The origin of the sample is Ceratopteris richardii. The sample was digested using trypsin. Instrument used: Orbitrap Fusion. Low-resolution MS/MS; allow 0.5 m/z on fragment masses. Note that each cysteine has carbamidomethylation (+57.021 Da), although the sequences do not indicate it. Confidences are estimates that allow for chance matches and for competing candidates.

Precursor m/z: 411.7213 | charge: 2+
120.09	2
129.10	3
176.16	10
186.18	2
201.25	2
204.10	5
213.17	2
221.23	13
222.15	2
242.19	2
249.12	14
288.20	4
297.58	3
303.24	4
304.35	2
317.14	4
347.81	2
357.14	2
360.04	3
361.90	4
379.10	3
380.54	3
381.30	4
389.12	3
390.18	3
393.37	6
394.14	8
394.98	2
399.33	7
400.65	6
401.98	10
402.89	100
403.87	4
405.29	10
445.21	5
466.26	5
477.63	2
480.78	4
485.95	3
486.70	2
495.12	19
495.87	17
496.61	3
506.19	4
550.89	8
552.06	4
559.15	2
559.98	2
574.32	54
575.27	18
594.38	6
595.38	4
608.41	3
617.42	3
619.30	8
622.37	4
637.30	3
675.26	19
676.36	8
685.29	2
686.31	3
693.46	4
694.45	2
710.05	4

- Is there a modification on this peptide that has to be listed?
  No, none.

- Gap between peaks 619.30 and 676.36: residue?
  The residue matching the gap of 57.06 is glycine (G), residue mass 57.02.

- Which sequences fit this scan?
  {"FTEQIGK": "99%"}

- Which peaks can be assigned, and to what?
    129.10 y1-H2O
  204.10 y2
  221.23 a2
  249.12 b2
  317.14 y3
  402.89 parent-H2O++
  445.21 y4
  506.19 b4
  574.32 y5
  575.27 y5 M+1
  619.30 b5
  675.26 y6
  676.36 b6

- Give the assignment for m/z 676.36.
  m/z 676.36 corresponds to b6, i.e. the first 6 residues (FTEQIG), charge 1+.

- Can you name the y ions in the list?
  y2, y3, y4, y5 and y6.